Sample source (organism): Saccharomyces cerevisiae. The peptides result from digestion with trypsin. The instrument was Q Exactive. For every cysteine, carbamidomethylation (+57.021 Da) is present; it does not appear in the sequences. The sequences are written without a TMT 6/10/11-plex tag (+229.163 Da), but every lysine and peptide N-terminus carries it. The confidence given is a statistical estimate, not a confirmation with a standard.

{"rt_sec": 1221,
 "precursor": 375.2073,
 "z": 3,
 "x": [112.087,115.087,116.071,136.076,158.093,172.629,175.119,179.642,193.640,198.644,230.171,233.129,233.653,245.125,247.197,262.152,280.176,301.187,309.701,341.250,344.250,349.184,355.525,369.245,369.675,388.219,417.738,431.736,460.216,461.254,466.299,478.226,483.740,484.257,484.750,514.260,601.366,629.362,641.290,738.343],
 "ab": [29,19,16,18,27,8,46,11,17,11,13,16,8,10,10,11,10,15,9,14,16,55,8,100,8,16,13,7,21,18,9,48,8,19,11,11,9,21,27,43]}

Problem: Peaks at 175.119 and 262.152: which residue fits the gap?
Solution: The residue mass of serine (S) is 87.032, which matches the gap of 87.033.

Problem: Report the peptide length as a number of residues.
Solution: The peptide is 7 residues long.

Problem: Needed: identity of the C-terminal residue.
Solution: Arginine (R)

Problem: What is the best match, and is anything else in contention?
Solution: RPYESSR
Confidence: very strong, 99%

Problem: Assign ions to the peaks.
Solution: y3 = 349.184, y4 = 478.226, y1 = 175.119, y6 = 738.343, Imm-R-NH3 = 112.087, y5 = 641.290, y1-NH3 = 158.093, y4-H2O = 460.216, b3-NH3 = 629.362, Imm-Y = 136.076, b1++ = 193.640, b4++ = 388.219, intact tag = 230.171, y2 = 262.152, y2-NH3 = 245.125, b2-NH3 = 466.299, b2-NH3++ = 233.653, y6++ = 369.675, b5++ = 431.736

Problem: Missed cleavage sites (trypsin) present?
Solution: None.